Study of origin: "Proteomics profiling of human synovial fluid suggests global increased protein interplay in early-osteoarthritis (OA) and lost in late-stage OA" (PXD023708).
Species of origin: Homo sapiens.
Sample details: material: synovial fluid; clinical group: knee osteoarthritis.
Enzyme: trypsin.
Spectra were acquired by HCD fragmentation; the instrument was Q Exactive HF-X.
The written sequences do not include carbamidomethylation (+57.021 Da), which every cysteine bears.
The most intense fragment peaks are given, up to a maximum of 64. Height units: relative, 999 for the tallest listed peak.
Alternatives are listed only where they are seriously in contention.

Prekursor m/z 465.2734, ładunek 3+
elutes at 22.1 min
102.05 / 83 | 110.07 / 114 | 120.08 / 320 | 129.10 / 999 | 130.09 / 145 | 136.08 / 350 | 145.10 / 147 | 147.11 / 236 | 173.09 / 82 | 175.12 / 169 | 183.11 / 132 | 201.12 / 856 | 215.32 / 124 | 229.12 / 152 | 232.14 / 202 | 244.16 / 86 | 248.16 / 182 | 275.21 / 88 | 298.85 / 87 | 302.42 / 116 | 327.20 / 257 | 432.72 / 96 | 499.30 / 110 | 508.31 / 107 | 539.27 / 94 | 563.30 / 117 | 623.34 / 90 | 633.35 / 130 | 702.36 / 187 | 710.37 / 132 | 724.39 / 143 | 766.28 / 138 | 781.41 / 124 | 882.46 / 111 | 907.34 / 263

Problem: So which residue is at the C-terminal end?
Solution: Lysine (K).

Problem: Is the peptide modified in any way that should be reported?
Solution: No, there is none to report.

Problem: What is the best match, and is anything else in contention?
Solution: KAALKTASDFITK, 0.99

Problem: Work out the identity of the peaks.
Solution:
120.08,immonium F
129.10,y1-H2O
130.09,y1-NH3
147.11,y1
183.11,b2-NH3
248.16,y2
432.72,y8-H2O++
508.31,y4
623.34,y5
633.35,y12++
710.37,y6
781.41,y7
882.46,y8

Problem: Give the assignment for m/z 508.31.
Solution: Peak m/z 508.31 -> y4: the last 4 residues (FITK), charge 1+.

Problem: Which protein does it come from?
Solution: Gelsolin (GSN, P06396), residues 356 to 368.